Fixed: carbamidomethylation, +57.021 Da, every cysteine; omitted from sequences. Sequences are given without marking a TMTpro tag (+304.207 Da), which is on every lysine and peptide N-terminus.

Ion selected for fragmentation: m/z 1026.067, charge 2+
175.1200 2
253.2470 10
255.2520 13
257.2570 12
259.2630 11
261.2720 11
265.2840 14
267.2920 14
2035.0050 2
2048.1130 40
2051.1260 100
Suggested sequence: VACAEAGVTLISPFVGR (60%)
Fragment annotation: 2051.1260: precursor, 175.1200: y1

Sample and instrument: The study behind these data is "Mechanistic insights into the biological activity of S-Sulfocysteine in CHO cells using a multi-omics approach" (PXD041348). In terms of species, the sample is from Cricetulus griseus. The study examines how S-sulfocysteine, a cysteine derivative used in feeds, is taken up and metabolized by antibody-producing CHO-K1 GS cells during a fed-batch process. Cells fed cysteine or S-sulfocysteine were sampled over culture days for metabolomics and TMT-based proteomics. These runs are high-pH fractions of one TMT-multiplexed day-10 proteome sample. Recorded for this sample: run type: fraction series; strain: CHO-K1 GS; material: cells; extract: tryptic peptides, high pH reversed-phase fraction; fraction: fraction 4. Proteolysis was carried out with trypsin. The peptides were measured on timsTOF Pro.